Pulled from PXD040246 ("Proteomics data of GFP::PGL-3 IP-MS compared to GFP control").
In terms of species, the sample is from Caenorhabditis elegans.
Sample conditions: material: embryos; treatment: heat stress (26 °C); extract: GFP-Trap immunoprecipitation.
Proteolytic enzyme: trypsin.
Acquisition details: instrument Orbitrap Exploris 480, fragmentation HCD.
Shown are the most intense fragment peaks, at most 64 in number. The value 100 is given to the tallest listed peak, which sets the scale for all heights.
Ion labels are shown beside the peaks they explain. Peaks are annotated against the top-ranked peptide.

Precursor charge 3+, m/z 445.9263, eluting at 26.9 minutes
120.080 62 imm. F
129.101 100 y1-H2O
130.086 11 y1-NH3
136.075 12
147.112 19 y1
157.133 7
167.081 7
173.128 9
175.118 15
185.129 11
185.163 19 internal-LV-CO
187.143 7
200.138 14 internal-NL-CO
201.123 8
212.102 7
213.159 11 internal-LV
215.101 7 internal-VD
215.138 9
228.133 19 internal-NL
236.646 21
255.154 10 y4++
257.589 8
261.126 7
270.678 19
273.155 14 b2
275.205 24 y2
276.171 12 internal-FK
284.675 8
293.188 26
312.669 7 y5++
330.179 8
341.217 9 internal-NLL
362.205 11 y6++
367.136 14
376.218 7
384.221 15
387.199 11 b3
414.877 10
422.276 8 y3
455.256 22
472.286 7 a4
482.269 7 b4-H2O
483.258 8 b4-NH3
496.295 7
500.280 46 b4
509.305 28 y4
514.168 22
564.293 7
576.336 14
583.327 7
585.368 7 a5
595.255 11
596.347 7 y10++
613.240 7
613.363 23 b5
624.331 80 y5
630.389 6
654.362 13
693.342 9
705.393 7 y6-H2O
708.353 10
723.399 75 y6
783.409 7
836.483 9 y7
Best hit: [+57.0215]-SKNLLVDSFKK, 50%; alternatively SK[+57.0215]NLLVDSFKK, 25%; alternatively another sequence or form, 25%
The doubt is over which residue is modified.
Precursor neutral mass: 1334.757 Da